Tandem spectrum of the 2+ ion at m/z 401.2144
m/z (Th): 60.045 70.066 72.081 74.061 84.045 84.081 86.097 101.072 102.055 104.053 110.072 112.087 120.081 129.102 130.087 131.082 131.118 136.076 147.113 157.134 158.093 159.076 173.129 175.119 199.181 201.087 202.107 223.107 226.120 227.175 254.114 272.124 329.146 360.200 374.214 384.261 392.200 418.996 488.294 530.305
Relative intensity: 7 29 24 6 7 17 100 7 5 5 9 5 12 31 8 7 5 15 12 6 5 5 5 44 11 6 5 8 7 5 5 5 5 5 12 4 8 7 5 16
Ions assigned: {"y1": 175.119, "y4": 374.214, "y6": 530.305, "b2": 201.087, "b3": 272.124, "b4": 329.146, "y1-NH3": 158.093, "b3-H2O": 254.114, "imm. S": 60.045, "imm. V": 72.081, "imm. R-NH3": 112.087}
Rank 1: (ac)-ASAGVAAGR - confident, 99%
PTMs: acetylation on the N-terminus
Monoisotopic mass: 800.4141 Da
Precursor mass error: +0.2 ppm
Explained intensity: 28%
From protein: Mediator of RNA polymerase II transcription subunit 9 (MED9, Q9NWA0)
Protein positions: 2-10
Taxon: Homo sapiens
Residues whose order the peaks leave open: A1-S2, A6-G8

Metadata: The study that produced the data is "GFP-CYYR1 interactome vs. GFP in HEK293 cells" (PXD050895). This one is from Homo sapiens. The sample: strain: HEK293; material: cell lysate; extract: GFP-Trap affinity pull-down. For digestion, trypsin was used. Fragment spectra were generated by HCD and measured on Q Exactive HF-X.